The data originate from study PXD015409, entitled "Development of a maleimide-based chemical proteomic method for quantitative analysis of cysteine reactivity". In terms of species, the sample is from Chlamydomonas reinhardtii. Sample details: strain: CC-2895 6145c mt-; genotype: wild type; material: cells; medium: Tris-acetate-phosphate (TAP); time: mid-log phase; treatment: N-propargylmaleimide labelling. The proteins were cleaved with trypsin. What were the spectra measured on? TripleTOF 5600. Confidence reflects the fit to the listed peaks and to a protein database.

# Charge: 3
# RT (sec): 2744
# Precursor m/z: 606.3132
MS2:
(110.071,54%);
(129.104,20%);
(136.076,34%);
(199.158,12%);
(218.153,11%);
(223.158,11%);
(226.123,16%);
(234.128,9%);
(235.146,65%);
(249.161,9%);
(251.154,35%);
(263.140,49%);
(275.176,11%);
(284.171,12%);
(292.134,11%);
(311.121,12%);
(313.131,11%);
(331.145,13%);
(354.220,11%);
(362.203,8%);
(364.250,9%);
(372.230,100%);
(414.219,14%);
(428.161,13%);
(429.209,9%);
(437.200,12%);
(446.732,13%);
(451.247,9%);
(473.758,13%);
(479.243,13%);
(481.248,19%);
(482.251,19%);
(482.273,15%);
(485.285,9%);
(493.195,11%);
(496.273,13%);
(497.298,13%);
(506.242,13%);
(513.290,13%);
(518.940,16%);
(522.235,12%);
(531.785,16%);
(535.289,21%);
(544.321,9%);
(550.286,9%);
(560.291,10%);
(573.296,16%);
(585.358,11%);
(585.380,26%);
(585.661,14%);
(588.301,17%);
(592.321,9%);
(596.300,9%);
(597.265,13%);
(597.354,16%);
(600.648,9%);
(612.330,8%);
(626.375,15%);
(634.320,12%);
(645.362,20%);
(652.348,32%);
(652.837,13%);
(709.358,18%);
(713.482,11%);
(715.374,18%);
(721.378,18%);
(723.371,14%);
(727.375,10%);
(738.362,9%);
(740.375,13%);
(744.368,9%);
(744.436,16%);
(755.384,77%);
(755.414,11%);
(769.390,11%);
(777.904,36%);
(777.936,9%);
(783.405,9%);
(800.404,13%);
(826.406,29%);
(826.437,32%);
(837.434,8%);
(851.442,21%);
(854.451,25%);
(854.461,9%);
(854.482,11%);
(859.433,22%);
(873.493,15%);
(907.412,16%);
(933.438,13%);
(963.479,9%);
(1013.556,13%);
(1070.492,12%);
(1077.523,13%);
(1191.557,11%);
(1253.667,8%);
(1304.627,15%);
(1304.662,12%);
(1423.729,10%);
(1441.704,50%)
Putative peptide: VYLHINNHAGYYPGAK (prob. 99%)
Modified residues: none | Molecular formula: C85H121N23O22 | Intensity explained: 56% | Cleavages seen: 14 of 15 | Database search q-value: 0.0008 | Observed mass: 1815.918 Da | Residues whose order the peaks leave open: A15-K16
What each peak is: 110.071 = H immonium, 129.104 = y1-18, 136.076 = Y immonium, 218.153 = y2, 223.158 = internal LH-28, 226.123 = internal PGA, 235.146 = a2, 251.154 = internal LH, 263.140 = b2, 275.176 = y3, 292.134 = internal AGY, 354.220 = y4-18, 362.203 = b6-17^2, 372.230 = y4, 414.219 = internal YLH, 479.243 = internal HINN, 482.251 = y9^2, 496.273 = b8^2, 513.290 = b4, 518.940 = y14^3, 531.785 = b9^2, 535.289 = y5, 560.291 = b10^2, 573.296 = y15^3, 600.648 = prec-17^3, 626.375 = b5, 652.837 = y12^2, 723.371 = b6-17, 738.362 = y7-17, 755.384 = y7, 769.390 = y14-17^2, 777.904 = y14^2, 800.404 = b14^2, 826.406 = y8, 837.434 = b7-17, 854.451 = b7, 859.433 = y15^2, 963.479 = y9, 1077.523 = y10, 1191.557 = y11, 1304.627 = y12, 1441.704 = y13